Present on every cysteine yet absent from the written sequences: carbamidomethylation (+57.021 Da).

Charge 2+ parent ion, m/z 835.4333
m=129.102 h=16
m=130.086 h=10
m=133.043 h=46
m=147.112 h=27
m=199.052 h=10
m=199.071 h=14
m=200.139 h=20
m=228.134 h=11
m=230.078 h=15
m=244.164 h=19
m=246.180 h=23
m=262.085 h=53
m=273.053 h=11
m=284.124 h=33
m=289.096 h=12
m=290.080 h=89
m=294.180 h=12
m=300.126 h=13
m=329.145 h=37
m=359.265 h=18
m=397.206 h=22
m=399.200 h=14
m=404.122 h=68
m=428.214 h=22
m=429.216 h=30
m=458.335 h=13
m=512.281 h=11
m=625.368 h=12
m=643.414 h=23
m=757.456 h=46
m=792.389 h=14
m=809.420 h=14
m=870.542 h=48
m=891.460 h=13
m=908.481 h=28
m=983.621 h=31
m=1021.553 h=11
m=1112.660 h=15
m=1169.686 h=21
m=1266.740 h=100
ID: CENPGELLNGQVIVK
ID confidence: 99%
Mods: only the fixed ones
Mass error: +0.9 ppm
Intensity explained: 72%
Bonds covered: 12 of 14
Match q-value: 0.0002
Precursor neutral mass: 1668.852 Da
Fragment matches: 147.112 -> y1; 246.180 -> y2; 359.265 -> y3; 458.335 -> y4; 643.414 -> y6; 757.456 -> y7; 870.542 -> y8; 983.621 -> y9; 1112.660 -> y10; 1169.686 -> y11; 1266.740 -> y12; 290.080 -> b2; 404.122 -> b3; 129.102 -> y1-H2O; 130.086 -> y1-NH3; 133.043 -> a1; 262.085 -> a2; 200.139 -> internal LN-CO; 228.134 -> internal LN; 284.124 -> internal PGE; 397.206 -> internal PGEL; 399.200 -> internal NGQV

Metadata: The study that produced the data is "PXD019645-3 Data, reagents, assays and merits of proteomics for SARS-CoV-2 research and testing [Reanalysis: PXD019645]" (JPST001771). Sample conditions: material: cells. The protein sample was treated with trypsin for digestion. MS instrument: Orbitrap Fusion Lumos.